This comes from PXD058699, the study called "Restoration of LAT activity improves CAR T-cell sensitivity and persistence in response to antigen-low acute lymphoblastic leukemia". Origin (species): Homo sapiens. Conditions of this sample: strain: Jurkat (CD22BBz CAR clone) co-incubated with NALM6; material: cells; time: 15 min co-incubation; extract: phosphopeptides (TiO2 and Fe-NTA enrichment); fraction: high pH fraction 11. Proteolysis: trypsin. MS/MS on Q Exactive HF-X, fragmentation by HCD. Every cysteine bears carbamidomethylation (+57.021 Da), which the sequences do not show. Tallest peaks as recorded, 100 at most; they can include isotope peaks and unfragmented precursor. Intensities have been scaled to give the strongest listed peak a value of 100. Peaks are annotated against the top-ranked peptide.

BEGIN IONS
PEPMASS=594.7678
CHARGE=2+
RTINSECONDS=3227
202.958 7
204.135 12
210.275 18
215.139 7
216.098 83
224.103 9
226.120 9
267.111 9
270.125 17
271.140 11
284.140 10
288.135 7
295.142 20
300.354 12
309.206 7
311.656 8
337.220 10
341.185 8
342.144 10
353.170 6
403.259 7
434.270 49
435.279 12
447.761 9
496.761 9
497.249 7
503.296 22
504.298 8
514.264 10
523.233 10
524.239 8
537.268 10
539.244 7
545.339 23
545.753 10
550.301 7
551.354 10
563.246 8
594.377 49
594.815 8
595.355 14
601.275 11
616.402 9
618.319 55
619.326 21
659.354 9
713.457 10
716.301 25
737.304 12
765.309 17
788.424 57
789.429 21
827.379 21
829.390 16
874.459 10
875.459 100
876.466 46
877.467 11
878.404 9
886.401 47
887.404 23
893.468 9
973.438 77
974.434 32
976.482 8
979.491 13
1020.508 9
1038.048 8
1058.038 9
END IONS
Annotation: y_2 = 337.22, y_3 = 434.27, y_4 = 601.28, y_5 = 716.30, y_6 = 829.39, y_7 = 886.40, y_8 = 973.44, b_2 = 216.10, y_4-98 = 503.30, y_5-98 = 618.32, y_7-98 = 788.42, y_8-98 = 875.46, b_4-18 = 342.14, internal PW = 284.14, y_4-98+i = 504.30, y_5-98+i = 619.33, y_7-98+i = 789.43, y_8-98+i = 876.47, y_8-98+2i = 877.47, y_7+i = 887.40, y_8+i = 974.43
Rank 1: NTSGIDS[Phospho]PWK[Label:2H(4)]
Probability: 99%
Other candidates: none in contention
Modified residues: phosphorylation on S7 and a SILAC label on K10
Monoisotopic mass: 1187.5162 Da
Precursor mass error: +4.1 ppm
Cleavages seen: 7 of 9
Protein match: Period circadian protein homolog 2 (PER2, O15055)
Residues: 780-789
Precursor neutral mass: 1187.521 Da